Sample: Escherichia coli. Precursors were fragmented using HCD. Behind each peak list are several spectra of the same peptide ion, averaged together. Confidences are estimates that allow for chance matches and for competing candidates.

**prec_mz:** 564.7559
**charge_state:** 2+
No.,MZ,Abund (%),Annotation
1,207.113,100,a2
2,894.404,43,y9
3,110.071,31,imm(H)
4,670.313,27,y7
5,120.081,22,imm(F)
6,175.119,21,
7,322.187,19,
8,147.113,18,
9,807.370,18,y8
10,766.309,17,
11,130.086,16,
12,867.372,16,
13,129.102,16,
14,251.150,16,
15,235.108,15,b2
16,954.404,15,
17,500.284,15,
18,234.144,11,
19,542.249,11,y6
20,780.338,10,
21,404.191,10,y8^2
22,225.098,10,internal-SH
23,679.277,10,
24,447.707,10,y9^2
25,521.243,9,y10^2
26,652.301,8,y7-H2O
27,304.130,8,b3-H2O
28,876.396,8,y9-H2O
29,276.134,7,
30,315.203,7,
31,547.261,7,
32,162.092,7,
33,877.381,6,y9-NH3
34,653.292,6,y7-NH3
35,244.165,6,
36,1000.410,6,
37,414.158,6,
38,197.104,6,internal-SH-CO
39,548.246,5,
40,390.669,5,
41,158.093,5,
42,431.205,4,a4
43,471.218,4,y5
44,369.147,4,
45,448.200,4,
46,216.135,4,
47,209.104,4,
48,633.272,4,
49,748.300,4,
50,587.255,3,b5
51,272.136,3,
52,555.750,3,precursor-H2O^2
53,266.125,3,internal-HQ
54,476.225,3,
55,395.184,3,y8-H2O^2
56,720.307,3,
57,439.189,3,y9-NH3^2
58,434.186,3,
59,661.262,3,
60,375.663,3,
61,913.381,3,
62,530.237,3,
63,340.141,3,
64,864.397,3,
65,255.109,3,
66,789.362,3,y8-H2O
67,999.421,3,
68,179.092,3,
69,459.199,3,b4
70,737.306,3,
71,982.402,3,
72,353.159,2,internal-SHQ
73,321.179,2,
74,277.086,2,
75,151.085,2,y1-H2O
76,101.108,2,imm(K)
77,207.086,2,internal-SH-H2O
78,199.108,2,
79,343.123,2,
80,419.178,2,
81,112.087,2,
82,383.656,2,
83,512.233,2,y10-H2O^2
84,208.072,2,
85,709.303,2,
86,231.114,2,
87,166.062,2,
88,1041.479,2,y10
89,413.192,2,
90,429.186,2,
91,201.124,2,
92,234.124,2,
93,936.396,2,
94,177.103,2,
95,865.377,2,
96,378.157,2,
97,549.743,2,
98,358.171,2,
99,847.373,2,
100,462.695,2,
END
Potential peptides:
  SFSHQAGASSK with a sodium ion in place of a proton (+21.982 Da) (unlocalised) - confident, 99%